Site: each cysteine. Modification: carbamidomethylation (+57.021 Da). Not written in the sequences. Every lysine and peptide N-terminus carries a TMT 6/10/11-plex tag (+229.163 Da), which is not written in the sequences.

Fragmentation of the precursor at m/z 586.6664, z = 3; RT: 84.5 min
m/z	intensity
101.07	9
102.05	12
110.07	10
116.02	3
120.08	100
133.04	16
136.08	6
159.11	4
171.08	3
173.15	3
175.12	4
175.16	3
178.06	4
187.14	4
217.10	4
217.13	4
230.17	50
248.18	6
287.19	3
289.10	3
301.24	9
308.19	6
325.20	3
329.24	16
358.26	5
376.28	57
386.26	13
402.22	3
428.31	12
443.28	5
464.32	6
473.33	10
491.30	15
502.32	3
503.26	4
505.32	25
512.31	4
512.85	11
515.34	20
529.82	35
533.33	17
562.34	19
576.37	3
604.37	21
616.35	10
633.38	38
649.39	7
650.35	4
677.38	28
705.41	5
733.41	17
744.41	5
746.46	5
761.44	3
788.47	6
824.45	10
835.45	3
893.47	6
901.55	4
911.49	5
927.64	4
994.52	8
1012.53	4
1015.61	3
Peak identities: y1 +K 376.28, y2 +E 505.32, y3 +Q 633.38, y4 +L 746.46, b1 +V 329.24, b2 +N 443.28, b4 +SF 677.38, b5 +F 824.45, b6 +S 911.49, b7 +T 1012.53, y1-H2O 358.26, y3-NH3 616.35, y3-H2O 2+ 308.19, b6-H2O 893.47, b7-H2O 994.52, a1 301.24, a3 502.32, a4 649.39, imm. Q 101.07, imm. E 102.05, imm. F 120.08, intact tag 230.17
Leading candidate: VNSFFSTLQEK - 99%
Calculated mass: 1756.9765 Da
Precursor error: +0.5 ppm
Matched intensity: 56%
Cleavages seen: 9 of 10
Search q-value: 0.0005
Source protein: Apolipoprotein A-IV (APOA4, E2RE76)
Protein positions: 345-355
Organism: Canis lupus
Residues the ladder does not order: S3-F4

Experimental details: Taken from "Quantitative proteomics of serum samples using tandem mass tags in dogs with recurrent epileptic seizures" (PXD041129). Taxon: Canis lupus. Sample conditions: material: serum. Proteolysis was carried out with trypsin. Note that the instrument was Q Exactive.